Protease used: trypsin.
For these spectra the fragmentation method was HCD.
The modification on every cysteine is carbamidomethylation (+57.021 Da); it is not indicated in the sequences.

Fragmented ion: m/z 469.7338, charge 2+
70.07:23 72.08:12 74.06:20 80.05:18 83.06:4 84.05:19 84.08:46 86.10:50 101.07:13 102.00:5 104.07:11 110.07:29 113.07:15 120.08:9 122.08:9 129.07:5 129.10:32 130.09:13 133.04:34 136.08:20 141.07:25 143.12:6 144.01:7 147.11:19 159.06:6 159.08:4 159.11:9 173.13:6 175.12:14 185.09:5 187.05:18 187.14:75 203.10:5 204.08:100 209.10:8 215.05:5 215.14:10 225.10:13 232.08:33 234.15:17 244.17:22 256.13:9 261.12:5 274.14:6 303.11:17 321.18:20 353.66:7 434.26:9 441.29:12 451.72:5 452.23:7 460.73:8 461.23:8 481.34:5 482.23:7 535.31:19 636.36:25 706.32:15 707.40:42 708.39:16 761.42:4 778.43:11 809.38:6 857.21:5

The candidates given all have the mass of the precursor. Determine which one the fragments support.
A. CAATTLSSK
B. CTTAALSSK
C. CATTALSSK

Best fit: A

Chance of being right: 99%
Annotated peaks: 74.06 is imm T; 84.08 is imm K-NH3; 86.10 is imm L/I; 129.10 is y1-H2O; 130.09 is y1-NH3; 133.04 is a1; 147.11 is y1; 204.08 is a2; 232.08 is b2; 234.15 is y2; 256.13 is internal-ATT-H2O; 274.14 is internal-ATT; 303.11 is b3; 321.18 is y3; 434.26 is y4; 460.73 is precursor-H2O^2; 461.23 is precursor-NH3^2; 535.31 is y5; 636.36 is y6; 707.40 is y7; 778.43 is y8